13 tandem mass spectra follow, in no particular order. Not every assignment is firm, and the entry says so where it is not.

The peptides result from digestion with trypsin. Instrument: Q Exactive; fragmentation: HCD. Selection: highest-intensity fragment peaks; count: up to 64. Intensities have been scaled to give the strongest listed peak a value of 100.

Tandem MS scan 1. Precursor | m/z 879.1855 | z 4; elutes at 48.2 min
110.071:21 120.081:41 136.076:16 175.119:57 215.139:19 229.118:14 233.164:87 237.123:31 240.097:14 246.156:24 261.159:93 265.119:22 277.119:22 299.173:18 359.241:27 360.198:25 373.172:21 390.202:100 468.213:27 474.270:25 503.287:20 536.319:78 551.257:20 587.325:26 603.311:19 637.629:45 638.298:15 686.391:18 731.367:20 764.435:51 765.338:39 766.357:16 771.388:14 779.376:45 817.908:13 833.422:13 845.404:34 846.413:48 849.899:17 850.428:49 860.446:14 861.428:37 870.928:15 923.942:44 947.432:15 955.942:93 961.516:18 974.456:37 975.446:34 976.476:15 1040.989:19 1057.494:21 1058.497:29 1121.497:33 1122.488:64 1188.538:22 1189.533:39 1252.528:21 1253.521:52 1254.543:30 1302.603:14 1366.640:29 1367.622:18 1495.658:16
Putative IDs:
1. EQPHTLIAASGLDVGLPDGQM[+15.9949]GNSEVGHVNLGAGR via the M+1 peak [0.60]
Fragment ions: 110.071 -> imm(H), 175.119 -> y1, 240.097 -> b2-H2O, 360.198 -> y4, 587.325 -> y6, 637.629 -> y19+++, 686.391 -> y7, 817.908 -> y17-CH4SO++, 849.899 -> y17++, 923.942 -> y19-CH4SO++, 947.432 -> y19-NH3++, 955.942 -> y19++, 961.516 -> b9, 1040.989 -> y21++

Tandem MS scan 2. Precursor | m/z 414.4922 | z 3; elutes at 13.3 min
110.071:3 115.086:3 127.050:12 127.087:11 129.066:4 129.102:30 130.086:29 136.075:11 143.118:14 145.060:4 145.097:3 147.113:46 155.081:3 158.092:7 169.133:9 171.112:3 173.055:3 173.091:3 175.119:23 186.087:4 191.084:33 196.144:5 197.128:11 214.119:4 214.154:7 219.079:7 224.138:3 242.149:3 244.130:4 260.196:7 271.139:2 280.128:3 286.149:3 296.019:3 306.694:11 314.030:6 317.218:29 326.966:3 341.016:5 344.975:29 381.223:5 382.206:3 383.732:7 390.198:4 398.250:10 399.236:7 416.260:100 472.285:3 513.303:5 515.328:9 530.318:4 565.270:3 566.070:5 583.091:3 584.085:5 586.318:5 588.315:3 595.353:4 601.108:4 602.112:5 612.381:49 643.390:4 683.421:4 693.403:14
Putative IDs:
1. GDNEDQNVGIK with an iron(III) ion in place of three protons (+52.911 Da); the site is not settled [0.90]
Fragment ions: 129.102 -> y1-H2O, 130.086 -> y1-NH3, 145.060 -> a2, 147.113 -> y1, 173.055 -> b2, 260.196 -> y2, 317.218 -> y3, 513.303 -> y5-NH3, 566.070 -> b5-H2O

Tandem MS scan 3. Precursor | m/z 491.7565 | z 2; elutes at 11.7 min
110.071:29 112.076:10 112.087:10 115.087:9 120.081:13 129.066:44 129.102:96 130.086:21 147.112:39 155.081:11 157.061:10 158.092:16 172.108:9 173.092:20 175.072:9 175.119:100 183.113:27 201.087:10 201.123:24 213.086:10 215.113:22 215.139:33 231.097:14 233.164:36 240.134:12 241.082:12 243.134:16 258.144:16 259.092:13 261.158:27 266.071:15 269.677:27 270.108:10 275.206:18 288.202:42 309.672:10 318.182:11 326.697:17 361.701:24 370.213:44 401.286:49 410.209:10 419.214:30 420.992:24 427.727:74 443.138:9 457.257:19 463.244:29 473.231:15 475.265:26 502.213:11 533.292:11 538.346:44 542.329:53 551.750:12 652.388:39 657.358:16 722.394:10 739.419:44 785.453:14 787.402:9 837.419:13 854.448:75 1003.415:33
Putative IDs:
1. GAN[+0.9840]SNHIIR [0.99]
PTMs: deamidation on N3; Bonds covered: 8 of 8
Fragment ions: 110.071 -> imm(H), 112.087 -> imm(R-NH3), 129.066 -> b2, 158.092 -> y1-NH3, 175.119 -> y1, 269.677 -> y4++, 288.202 -> y2, 318.182 -> y5-NH3++, 326.697 -> y5++, 361.701 -> y6-NH3++, 370.213 -> y6++, 401.286 -> y3, 419.214 -> y7-NH3++, 427.727 -> y7++, 463.244 -> y8++, 538.346 -> y4, 652.388 -> y5, 722.394 -> y6-NH3, 739.419 -> y6, 837.419 -> y7-NH3, 854.448 -> y7

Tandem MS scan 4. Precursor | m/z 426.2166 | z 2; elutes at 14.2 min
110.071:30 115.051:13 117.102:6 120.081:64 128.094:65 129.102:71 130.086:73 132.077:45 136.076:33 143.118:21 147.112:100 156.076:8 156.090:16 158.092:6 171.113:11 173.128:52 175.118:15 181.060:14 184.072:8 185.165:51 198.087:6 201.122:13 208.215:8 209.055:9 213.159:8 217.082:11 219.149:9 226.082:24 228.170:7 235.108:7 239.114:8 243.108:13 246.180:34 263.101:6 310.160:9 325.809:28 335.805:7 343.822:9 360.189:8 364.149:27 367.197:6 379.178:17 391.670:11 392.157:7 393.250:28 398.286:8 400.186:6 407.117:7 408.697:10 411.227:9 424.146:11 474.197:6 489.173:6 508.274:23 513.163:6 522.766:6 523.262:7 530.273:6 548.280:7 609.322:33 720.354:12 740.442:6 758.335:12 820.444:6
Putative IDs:
1. NQTDFVK [0.99]
PTMs: none; Bonds covered: 5 of 6; Termini: one end was not made by the enzyme
Fragment ions: 120.081 -> imm(F), 129.102 -> y1-H2O, 130.086 -> y1-NH3, 147.112 -> y1, 226.082 -> b2-NH3, 228.170 -> y2-H2O, 243.108 -> b2, 246.180 -> y2, 360.189 -> y6-H2O++, 364.149 -> internal-TDF, 393.250 -> y3, 508.274 -> y4, 609.322 -> y5, 720.354 -> y6-NH3

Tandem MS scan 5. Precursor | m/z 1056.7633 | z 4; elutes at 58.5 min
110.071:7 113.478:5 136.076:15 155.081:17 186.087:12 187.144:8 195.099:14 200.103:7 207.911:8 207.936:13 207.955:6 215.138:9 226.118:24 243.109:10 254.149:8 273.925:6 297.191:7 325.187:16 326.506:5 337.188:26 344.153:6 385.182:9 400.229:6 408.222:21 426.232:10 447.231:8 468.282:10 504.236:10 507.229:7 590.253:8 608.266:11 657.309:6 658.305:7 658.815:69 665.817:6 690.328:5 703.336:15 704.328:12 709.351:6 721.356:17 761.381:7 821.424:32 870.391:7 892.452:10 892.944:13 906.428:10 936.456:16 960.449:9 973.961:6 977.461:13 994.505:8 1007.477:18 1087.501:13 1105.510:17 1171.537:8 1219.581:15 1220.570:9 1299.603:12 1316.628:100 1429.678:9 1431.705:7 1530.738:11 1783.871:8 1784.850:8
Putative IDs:
1. YTNQTIGQAQPGAVTLAEESTDYPGVTLPPDAN[+0.9840]GLGFHYK via the M+2 peak [0.90]
PTMs: deamidation on N33; Bonds covered: 14 of 39
Fragment ions: 110.071 -> imm(H), 136.076 -> imm(Y), 155.081 -> internal-PG, 186.087 -> internal-GQ, 187.144 -> internal-TI-CO, 200.103 -> internal-QA, 215.138 -> internal-TI, 226.118 -> internal-QP, 243.109 -> internal-NQ, 254.149 -> internal-PGV, 325.187 -> internal-PGAV, 344.153 -> internal-TNQ, 385.182 -> internal-GQAQ, 426.232 -> internal-PGAVT, 447.231 -> y3, 468.282 -> internal-PGVTL, 507.229 -> b4, 590.253 -> b5-H2O, 608.266 -> b5, 658.815 -> y12++, 703.336 -> b6-H2O, 704.328 -> b6-NH3, 721.356 -> b6, 821.424 -> y7, 892.452 -> y17++, 906.428 -> b8, 936.456 -> y8, 960.449 -> b9-NH3, 977.461 -> b9, 1007.477 -> y9, 1087.501 -> b10-H2O, 1105.510 -> b10, 1219.581 -> y11, 1299.603 -> y12-NH3, 1316.628 -> y12, 1530.738 -> b15, 1783.871 -> y17

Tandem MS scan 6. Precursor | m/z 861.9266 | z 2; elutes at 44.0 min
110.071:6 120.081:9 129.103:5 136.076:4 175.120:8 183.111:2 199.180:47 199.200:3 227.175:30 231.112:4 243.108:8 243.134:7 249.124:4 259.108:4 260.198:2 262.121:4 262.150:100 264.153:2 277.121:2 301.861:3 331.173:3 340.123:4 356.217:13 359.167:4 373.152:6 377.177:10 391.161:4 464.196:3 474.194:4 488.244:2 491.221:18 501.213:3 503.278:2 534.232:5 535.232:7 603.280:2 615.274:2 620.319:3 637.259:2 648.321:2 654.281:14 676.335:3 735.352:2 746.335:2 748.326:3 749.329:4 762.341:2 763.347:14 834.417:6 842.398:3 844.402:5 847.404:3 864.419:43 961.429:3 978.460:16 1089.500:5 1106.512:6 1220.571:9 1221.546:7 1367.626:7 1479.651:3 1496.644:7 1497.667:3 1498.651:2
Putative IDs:
1. IIEFNQNPLYNN[+0.9840]SR [0.99]
PTMs: deamidation on N12; Bonds covered: 11 of 13
Fragment ions: 120.081 -> imm(F), 136.076 -> imm(Y), 175.120 -> y1, 199.180 -> a2, 227.175 -> b2, 243.108 -> internal-NQ, 243.134 -> internal-IE, 262.150 -> y2, 356.217 -> b3, 359.167 -> y3-H2O, 373.152 -> internal-EFN-H2O, 377.177 -> y3, 391.161 -> internal-EFN, 474.194 -> y4-NH3, 491.221 -> y4, 637.259 -> y5-NH3, 654.281 -> y5, 842.398 -> b7-NH3, 864.419 -> y7, 961.429 -> y8-NH3, 978.460 -> y8, 1089.500 -> y9-NH3, 1106.512 -> y9, 1220.571 -> y10, 1367.626 -> y11, 1479.651 -> y12-NH3

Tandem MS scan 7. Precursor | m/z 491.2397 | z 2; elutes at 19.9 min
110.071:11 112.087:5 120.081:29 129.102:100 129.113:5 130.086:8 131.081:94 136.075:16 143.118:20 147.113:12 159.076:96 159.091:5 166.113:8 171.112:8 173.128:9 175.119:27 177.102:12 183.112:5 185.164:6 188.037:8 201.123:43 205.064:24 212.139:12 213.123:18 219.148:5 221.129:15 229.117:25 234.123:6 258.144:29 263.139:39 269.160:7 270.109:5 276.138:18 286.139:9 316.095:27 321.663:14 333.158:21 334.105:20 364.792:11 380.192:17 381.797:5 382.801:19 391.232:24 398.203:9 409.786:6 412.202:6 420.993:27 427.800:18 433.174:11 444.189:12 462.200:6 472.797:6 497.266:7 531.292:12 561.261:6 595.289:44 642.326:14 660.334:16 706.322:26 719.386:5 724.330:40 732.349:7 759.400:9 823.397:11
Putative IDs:
1. SAVEGM[+15.9949]KPF [0.99]
PTMs: oxidation on M6; Bonds covered: 5 of 8; Termini: one end was not made by the enzyme
Fragment ions: 120.081 -> imm(F), 131.081 -> a2, 159.076 -> b2, 258.144 -> b3, 263.139 -> y2, 286.139 -> internal-VEG, 316.095 -> internal-EGM[+15.9949]-H2O, 333.158 -> internal-GM[+15.9949]K, 334.105 -> internal-EGM[+15.9949], 391.232 -> y3, 412.202 -> y7++, 433.174 -> internal-VEGM[+15.9949], 462.200 -> internal-EGM[+15.9949]K, 531.292 -> y5-CH4SO, 595.289 -> y5, 660.334 -> y6-CH4SO, 706.322 -> y6-H2O, 724.330 -> y6, 759.400 -> y7-CH4SO, 823.397 -> y7

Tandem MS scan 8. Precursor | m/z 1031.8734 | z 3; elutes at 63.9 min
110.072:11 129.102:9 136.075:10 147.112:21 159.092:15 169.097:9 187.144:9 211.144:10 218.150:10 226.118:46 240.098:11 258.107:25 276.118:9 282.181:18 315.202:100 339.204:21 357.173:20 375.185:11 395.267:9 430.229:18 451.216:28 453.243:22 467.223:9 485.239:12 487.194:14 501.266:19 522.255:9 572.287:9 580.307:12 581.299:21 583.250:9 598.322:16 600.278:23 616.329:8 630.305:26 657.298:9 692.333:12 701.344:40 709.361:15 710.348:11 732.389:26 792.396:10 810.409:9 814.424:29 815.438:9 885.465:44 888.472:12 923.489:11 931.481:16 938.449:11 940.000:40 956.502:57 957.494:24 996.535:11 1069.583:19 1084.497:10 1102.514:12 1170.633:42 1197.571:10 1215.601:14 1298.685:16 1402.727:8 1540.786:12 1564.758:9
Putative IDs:
1. SSTVAGLN[+0.9840]GWQIPQLNQQTLAALAEADPAK [0.80]
2. SSTVAGLNGWQ[+0.9840]IPQLNQQTLAALAEADPAK [0.10]
Fragment ions for the first candidate: 129.102 -> y1-H2O, 147.112 -> y1, 159.092 -> imm(W), 169.097 -> internal-PA, 211.144 -> internal-IP, 218.150 -> y2, 226.118 -> internal-PQ, 258.107 -> b3-H2O, 276.118 -> b3, 315.202 -> y3, 339.204 -> internal-QIP, 357.173 -> b4-H2O, 375.185 -> b4, 430.229 -> y4, 453.243 -> internal-PQLN, 485.239 -> b6-H2O, 487.194 -> internal-N[+0.9840]GWQ, 501.266 -> y5, 581.299 -> internal-PQLNQ, 598.322 -> b7-H2O, 616.329 -> b7, 630.305 -> y6, 701.344 -> y7, 709.361 -> internal-PQLNQQ, 814.424 -> y8, 885.465 -> y9, 931.481 -> y18-NH3++, 940.000 -> y18++, 956.502 -> y10, 996.535 -> y19++, 1069.583 -> y11, 1084.497 -> b11-H2O, 1102.514 -> b11, 1170.633 -> y12, 1197.571 -> b12-H2O, 1215.601 -> b12, 1298.685 -> y13, 1540.786 -> y15

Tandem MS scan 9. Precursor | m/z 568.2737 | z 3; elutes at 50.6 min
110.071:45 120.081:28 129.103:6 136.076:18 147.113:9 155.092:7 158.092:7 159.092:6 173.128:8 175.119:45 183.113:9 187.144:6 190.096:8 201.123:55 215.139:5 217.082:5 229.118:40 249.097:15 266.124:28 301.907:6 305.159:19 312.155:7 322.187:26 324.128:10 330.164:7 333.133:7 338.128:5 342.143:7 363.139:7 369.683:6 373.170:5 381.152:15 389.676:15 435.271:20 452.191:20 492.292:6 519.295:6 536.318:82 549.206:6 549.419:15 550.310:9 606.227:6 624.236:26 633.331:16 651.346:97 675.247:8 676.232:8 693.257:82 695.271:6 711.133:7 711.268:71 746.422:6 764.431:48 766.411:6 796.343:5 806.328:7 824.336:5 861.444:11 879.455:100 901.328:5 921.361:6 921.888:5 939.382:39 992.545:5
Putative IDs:
1. HQN[+0.9840]ADGSIDLDTLFR [0.99]
PTMs: deamidation on N3; Bonds covered: 12 of 14
Fragment ions: 110.071 -> imm(H), 120.081 -> imm(F), 158.092 -> y1-NH3, 173.128 -> internal-SI-CO, 175.119 -> y1, 183.113 -> internal-SI-H2O, 187.144 -> internal-TL-CO, 201.123 -> internal-SI, 215.139 -> internal-TL, 217.082 -> internal-DT, 229.118 -> internal-ID, 249.097 -> b2-NH3, 266.124 -> b2, 305.159 -> y2-NH3, 312.155 -> internal-LDT-H2O, 322.187 -> y2, 330.164 -> internal-LDT, 363.139 -> b3-H2O, 373.170 -> internal-DGSI, 381.152 -> b3, 435.271 -> y3, 452.191 -> b4, 519.295 -> y4-NH3, 536.318 -> y4, 549.206 -> b5-H2O, 606.227 -> b6-H2O, 624.236 -> b6, 633.331 -> y5-H2O, 651.346 -> y5, 693.257 -> b7-H2O, 711.268 -> b7, 746.422 -> y6-H2O, 764.431 -> y6, 861.444 -> y7-H2O, 879.455 -> y7, 921.361 -> b9-H2O, 939.382 -> b9, 992.545 -> y8

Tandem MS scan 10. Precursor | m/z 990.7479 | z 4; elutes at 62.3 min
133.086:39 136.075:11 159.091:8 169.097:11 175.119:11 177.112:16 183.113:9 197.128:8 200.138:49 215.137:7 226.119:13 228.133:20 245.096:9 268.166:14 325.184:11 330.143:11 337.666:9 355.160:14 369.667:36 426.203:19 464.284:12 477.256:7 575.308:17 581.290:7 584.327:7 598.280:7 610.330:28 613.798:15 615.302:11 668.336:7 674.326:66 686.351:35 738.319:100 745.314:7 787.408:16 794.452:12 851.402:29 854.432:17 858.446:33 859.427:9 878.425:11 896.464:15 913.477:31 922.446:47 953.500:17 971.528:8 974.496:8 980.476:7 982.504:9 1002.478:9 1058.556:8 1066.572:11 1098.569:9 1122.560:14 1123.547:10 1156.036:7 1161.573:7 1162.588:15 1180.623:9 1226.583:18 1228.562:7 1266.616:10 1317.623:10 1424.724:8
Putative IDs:
1. NLPSYGPLAPAVITAANPQEATAM[+15.9949]LADGSSIALPM[+31.9898]ATMR [0.25]
2. NLPSYGPLAPAVITAANPQEATAM[+15.9949]LADGSSIALPMATM[+31.9898]R [0.10]
The doubt is over which residue is modified.
Fragment ions for the first candidate: 136.075 -> imm(Y), 175.119 -> y1, 200.138 -> a2, 228.133 -> b2, 268.166 -> internal-GPL, 325.184 -> b3, 355.160 -> internal-PQE, 369.667 -> y6++, 426.203 -> y7++, 598.280 -> internal-PQEATA, 738.319 -> y6, 851.402 -> y7, 896.464 -> b9-NH3, 913.477 -> b9, 922.446 -> y8, 1122.560 -> y10, 1180.623 -> b12, 1266.616 -> y12

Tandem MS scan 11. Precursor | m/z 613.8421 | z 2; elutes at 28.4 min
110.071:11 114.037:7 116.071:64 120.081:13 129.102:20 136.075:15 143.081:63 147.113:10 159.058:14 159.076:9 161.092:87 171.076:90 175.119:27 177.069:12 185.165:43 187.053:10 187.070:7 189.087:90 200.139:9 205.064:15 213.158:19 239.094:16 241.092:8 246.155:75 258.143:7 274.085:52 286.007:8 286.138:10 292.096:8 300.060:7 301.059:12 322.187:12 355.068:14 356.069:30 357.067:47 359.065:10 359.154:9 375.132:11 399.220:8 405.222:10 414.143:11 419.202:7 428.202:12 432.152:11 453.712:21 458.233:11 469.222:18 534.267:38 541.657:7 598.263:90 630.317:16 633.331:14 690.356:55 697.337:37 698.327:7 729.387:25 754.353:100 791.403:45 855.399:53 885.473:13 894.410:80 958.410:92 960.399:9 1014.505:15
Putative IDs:
1. VIEGVVATPN[+0.9840]AR [0.90]
PTMs: deamidation on N10; Bonds covered: 8 of 11
Fragment ions: 175.119 -> y1, 185.165 -> a2, 213.158 -> b2, 246.155 -> y2, 399.220 -> b4, 458.233 -> y4, 630.317 -> y6, 729.387 -> y7, 885.473 -> y9, 1014.505 -> y10

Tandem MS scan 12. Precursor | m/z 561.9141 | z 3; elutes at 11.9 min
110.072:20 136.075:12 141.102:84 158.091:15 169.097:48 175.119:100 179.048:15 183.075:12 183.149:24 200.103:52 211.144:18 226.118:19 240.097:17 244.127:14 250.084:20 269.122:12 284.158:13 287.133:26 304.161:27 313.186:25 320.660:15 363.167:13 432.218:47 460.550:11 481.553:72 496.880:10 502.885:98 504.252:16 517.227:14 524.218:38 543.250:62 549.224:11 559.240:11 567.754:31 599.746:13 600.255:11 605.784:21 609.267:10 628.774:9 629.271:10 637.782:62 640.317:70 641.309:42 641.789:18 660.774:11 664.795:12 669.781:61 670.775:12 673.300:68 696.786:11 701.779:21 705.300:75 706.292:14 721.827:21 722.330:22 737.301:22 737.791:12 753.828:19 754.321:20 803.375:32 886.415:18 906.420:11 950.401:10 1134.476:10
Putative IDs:
1. IPAGM[+15.9949]TMM[+31.9898]YHAQER [0.40]
2. IPAGM[+15.9949]TM[+31.9898]MYHAQER [0.40]
3. IPAGMTM[+31.9898]M[+15.9949]YHAQER [0.05]
The doubt is over which residue is modified.
Fragment ions for the first candidate: 110.072 -> imm(H), 136.075 -> imm(Y), 158.091 -> y1-NH3, 175.119 -> y1, 183.149 -> a2, 211.144 -> b2, 226.118 -> internal-PAG, 287.133 -> y2-NH3, 304.161 -> y2, 320.660 -> y5++, 432.218 -> y3, 524.218 -> y13+++, 549.224 -> y8++, 599.746 -> y9++, 640.317 -> y5, 669.781 -> y11-CH4SO++, 701.779 -> y11++, 705.300 -> y12-CH4SO++, 737.301 -> y12++, 803.375 -> y6

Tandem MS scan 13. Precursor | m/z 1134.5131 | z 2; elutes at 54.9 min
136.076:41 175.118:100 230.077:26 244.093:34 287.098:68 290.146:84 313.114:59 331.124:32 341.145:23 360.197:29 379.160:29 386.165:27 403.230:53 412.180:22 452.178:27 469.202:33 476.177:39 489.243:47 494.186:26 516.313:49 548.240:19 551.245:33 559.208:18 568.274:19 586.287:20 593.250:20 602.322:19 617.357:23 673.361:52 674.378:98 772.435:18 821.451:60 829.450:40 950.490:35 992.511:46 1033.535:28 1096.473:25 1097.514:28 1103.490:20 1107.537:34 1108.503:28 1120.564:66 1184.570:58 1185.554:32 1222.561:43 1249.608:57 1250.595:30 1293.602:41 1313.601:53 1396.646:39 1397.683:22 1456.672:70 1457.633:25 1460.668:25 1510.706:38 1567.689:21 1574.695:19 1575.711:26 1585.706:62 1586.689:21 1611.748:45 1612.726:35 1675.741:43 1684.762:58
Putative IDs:
1. VSN[+0.9840]GAYTNFESM[+15.9949]EFGTLIDR [0.90]
PTMs: deamidation on N3 and oxidation on M12; Bonds covered: 14 of 19
Fragment ions: 136.076 -> imm(Y), 175.118 -> y1, 244.093 -> internal-N[+0.9840]GA, 290.146 -> y2, 331.124 -> internal-SN[+0.9840]GA, 341.145 -> b4-H2O, 379.160 -> internal-YTN, 403.230 -> y3, 412.180 -> b5-H2O, 516.313 -> y4, 593.250 -> b6, 617.357 -> y5, 674.378 -> y6, 821.451 -> y7, 950.490 -> y8, 1033.535 -> y9-CH4SO, 1097.514 -> y9, 1120.564 -> y10-CH4SO, 1184.570 -> y10, 1249.608 -> y11-CH4SO, 1313.601 -> y11, 1460.668 -> y12, 1510.706 -> y13-CH4SO, 1574.695 -> y13, 1575.711 -> y13 isotope, 1675.741 -> y14